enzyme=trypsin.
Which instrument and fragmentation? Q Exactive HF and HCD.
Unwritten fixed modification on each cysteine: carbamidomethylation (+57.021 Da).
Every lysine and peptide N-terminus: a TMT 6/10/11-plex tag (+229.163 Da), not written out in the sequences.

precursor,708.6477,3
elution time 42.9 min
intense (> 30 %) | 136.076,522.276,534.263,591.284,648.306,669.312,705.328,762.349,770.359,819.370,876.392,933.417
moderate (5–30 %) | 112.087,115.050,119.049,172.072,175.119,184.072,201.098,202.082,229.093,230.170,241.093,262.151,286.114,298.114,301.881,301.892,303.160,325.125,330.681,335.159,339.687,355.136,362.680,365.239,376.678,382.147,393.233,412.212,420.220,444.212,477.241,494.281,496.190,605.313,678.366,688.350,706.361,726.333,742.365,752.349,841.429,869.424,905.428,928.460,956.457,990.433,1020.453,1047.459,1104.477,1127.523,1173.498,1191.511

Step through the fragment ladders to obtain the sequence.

With m/z 708.6477 and charge 3+, the precursor has a neutral mass of 2122.921 Da.

Start at 19.018 (water plus a proton) and follow the y series from the C-terminus:
y1 175.119: +156.101 = R
y2 262.151: +87.032 = S
y4 420.220: +158.069 = a gap (could be A + S, or G + T, in either order)
y5 477.241: +57.021 = G
y6 534.263: +57.022 = G
y7 591.284: +57.021 = G
y8 648.306: +57.022 = G
y9 705.328: +57.022 = G
y10 762.349: +57.021 = G
y11 819.370: +57.021 = G
y12 876.392: +57.022 = G
y 990.433: +114.041 = perhaps N, or G + G
y 1047.459: +57.026 = G
y 1104.477: +57.018 = G
From the final y ion to the whole peptide (MH+): 1019.45 = an unassigned stretch

b series, N-terminal residue first, counted from a proton (1.007):
b1 393.233: +392.226 = Y with the terminal +229.16
b2 522.276: +129.043 = E
b3 669.312: +147.036 = M(+15.99)
b4 770.359: +101.047 = T
b5 933.417: +163.058 = Y
b6 1020.453: +87.036 = S
b 1191.511: +171.058 = a gap (could be G + N, in either order)

Joining the ladders at b 1191.511 and y 990.433: 57.01 = G
Joining the ladders at b 1191.511 and y 876.392: 57.03 = G

From these steps alone: YEM(ox)TYSGGGGGGGGGGGG{158.069}SR.

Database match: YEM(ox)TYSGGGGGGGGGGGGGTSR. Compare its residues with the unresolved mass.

The gap of 158.069 is GT, calculated 158.069.
Total: 2122.918 Da calculated, 2122.921 Da from the precursor.

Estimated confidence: near certain
Marked peaks: R-NH3 immonium at 112.087, internal GG at 115.050, Y immonium at 136.076, internal GGG at 172.072, y1 at 175.119, internal SGG-H2O at 184.072, internal SGG at 202.082, internal GGGG at 229.093, cleaved tag at 230.170, y2 at 262.151, a1 at 365.239, b1 at 393.233, y4 at 420.220, y5 at 477.241, a2 at 494.281, b2 at 522.276, y6 at 534.263, y7 at 591.284, b3-CH4SO at 605.313, y8 at 648.306, b3 at 669.312, y9 at 705.328, b4-CH4SO at 706.361, a4 at 742.365, b4-H2O at 752.349, y10 at 762.349, b4 at 770.359, y11 at 819.370, b5-CH4SO at 869.424, y12 at 876.392, a5 at 905.428, b5 at 933.417, b6-CH4SO at 956.457, y14 at 990.433, b6 at 1020.453, y15 at 1047.459, y16 at 1104.477, b9-CH4SO at 1127.523, b9-H2O at 1173.498, b9 at 1191.511